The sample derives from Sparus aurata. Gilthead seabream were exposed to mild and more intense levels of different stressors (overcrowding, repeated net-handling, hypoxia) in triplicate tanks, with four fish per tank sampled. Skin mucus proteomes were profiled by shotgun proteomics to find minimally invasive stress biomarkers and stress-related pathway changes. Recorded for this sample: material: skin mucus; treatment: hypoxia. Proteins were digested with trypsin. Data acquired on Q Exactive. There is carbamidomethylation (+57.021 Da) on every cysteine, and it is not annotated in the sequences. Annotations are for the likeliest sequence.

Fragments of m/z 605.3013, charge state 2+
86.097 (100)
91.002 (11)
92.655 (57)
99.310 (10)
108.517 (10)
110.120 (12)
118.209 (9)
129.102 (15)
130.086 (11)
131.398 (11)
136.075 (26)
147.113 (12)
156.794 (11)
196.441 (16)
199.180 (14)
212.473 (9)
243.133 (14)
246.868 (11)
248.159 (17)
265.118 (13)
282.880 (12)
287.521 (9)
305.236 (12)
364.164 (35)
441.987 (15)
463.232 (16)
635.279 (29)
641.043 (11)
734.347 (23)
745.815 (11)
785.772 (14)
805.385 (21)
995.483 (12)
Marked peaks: y1 +K 147.113; y3 +CG 364.164; y4 +V 463.232; y6 +GD 635.279; y7 +V 734.347; y8 +A 805.385; y1-H2O 129.102; y1-NH3 130.086; immonium L/I 86.097; immonium Y 136.075
Top hit: AGIYAVGDVCGK (confidence 99%)
Chemical formula: C52H84N14O17S
Calculated monoisotopic mass: 1208.5860 Da
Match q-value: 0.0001
Neutral mass: 1208.588 Da
Stretches of unproven order: A1-Y4, G7-D8, C10-G11